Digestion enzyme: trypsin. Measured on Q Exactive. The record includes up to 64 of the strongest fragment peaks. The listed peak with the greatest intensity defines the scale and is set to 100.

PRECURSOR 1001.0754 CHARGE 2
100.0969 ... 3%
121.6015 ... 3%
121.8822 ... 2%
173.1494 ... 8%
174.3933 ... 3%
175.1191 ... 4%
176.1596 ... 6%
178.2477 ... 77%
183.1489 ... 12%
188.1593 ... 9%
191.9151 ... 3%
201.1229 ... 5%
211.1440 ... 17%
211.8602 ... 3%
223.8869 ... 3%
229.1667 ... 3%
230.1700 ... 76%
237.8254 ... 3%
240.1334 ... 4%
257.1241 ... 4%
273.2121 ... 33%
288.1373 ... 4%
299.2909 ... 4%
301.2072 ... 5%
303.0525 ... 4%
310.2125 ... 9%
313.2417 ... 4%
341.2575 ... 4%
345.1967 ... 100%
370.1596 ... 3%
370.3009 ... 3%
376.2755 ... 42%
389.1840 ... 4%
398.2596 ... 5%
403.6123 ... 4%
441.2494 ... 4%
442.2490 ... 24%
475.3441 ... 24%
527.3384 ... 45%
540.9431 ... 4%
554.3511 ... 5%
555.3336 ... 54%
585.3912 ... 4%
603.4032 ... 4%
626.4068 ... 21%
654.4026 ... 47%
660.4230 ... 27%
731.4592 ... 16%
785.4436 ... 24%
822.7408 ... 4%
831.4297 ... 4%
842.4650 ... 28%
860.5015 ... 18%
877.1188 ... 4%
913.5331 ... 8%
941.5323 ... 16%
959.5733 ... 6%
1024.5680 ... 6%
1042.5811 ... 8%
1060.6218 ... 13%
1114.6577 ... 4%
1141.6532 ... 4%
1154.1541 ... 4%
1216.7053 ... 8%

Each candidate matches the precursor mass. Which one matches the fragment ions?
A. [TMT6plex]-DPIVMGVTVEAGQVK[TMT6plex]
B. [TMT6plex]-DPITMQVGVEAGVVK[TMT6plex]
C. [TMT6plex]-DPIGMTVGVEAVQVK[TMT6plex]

A, which is [TMT6plex]-DPIVMGVTVEAGQVK[TMT6plex]. Matched b and y ions per candidate: 18 for A, 5 for B and 6 for C.

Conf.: confident
Assigned peaks: internal PI-CO at 183.15 | internal VT at 201.12 | internal PI at 211.14 | whole tag at 230.17 | internal AGQ at 257.12 | internal VMG at 288.14 | internal PIV at 310.21 | b1 at 345.20 | y1 at 376.28 | internal MGVT at 389.18 | internal PIVM at 441.25 | b2 at 442.25 | y2 at 475.34 | a3 at 527.34 | b3 at 555.33 | y3-H2O at 585.39 | y3 at 603.40 | a4 at 626.41 | b4 at 654.40 | y4 at 660.42 | y5 at 731.46 | b5 at 785.44 | b6 at 842.47 | y6 at 860.50 | a7 at 913.53 | b7 at 941.53 | y7 at 959.57 | b8-H2O at 1024.57 | b8 at 1042.58 | y8 at 1060.62 | b9 at 1141.65 | y10 at 1216.71